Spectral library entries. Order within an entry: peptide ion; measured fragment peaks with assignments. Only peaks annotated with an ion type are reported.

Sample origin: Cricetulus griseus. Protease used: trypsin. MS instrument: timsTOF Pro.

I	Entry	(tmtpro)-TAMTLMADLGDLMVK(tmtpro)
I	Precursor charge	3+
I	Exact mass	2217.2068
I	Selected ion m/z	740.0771
# Mass;Rel. Int.;assignment
104.055;13;M immonium
318.111;6;internal MAD
341.212;6;y3^2
406.265;8;b1
451.317;44;y1
477.296;25;b2
550.387;69;y2
608.340;37;b3
681.426;57;y3
691.374;63;b4-H2O
709.385;100;b4
794.509;19;y4
804.458;43;b5-H2O
822.469;95;b5
953.510;16;b6
966.561;20;y6
1139.577;25;b8
//
Reliability: 99%

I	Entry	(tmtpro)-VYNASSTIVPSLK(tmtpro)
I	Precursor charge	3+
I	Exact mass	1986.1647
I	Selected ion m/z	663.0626
# Mass;Rel. Int.;assignment
136.077;100;Y immonium
376.290;7;a1
404.283;31;b1
451.320;33;y1
564.406;21;y2
567.343;34;b2
651.433;40;y3
681.383;76;b3
724.430;4;a4
748.485;86;y4
752.422;43;b4
839.456;28;b5
908.482;23;b6-H2O
926.487;9;b6
1027.532;16;b7
//
Reliability: 99%

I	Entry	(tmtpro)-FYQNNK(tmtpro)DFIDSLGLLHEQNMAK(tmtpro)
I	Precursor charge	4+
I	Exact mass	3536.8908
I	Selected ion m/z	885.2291
# Mass;Rel. Int.;assignment
110.072;15;H immonium
120.080;5;F immonium
136.077;6;Y immonium
451.320;4;y1
522.352;3;y2
653.396;3;y3
743.403;1;b3
751.404;1;b7-NH3^2
767.438;4;y4
895.496;3;y5
1006.521;2;y6-H2O
1024.536;4;y6
1161.596;6;y7
1387.768;1;y9
1403.788;4;b6
1518.815;4;b7
1644.888;2;y12
1665.880;5;b8
1778.969;3;b9
1893.983;8;b10
1981.023;3;b11
2264.207;9;b14
2377.299;6;b15
2771.465;6;b18
2885.526;8;b19
3087.589;3;b21
3537.888;100;prec
//
Reliability: 99%